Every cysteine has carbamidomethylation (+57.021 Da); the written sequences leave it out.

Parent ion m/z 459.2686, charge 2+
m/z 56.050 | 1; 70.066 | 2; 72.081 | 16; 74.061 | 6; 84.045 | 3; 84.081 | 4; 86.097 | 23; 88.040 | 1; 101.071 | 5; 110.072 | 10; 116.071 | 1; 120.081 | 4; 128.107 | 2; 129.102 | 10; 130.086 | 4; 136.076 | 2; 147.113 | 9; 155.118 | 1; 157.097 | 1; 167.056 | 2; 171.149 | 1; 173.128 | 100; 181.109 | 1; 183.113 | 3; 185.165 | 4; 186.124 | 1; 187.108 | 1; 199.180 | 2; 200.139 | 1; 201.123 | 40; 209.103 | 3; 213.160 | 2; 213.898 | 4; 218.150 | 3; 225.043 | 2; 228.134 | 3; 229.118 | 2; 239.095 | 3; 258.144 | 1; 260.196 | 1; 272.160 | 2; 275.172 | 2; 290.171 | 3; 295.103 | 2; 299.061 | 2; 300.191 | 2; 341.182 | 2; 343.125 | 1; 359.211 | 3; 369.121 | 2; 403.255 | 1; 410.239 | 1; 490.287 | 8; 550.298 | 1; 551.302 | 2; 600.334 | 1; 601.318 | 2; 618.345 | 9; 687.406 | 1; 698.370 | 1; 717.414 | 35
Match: TVVQSLE(me)K
Estimated probability: 0.90
Runners-up: n/a
Modifications: methylation on E7; Mass error: -0.3 ppm; Cleavages seen: 6 of 7; Protein match: Small subunit ribosomal protein S19e (CNAG_03000, J9VH03); Stretches of unproven order: T1-V2
Peak identities: 72.08 [V immonium], 74.06 [a1], 84.05 [Q-NH3 immonium], 84.08 [K-NH3 immonium], 86.10 [L/I immonium], 101.07 [Q immonium], 129.10 [y1-H2O], 130.09 [y1-NH3], 147.11 [y1], 173.13 [a2], 183.11 [b2-H2O], 200.14 [internal-VQ-CO], 201.12 [b2], 228.13 [internal-VQ], 272.16 [y2-H2O], 290.17 [y2], 300.19 [b3], 359.21 [y6++], 403.26 [y3], 410.24 [b4-H2O], 490.29 [y4], 600.33 [y5-H2O], 601.32 [y5-NH3], 618.35 [y5], 717.41 [y6]

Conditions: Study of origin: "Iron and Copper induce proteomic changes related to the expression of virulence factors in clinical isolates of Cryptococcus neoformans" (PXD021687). Taxonomy: Cryptococcus neoformans VNI. Experimental condition: strain: clinical isolate 2807 (VNI); material: cytoplasmic protein extract of yeast cells; medium: minimal medium. Proteolysis: trypsin. Acquired on Q Exactive HF.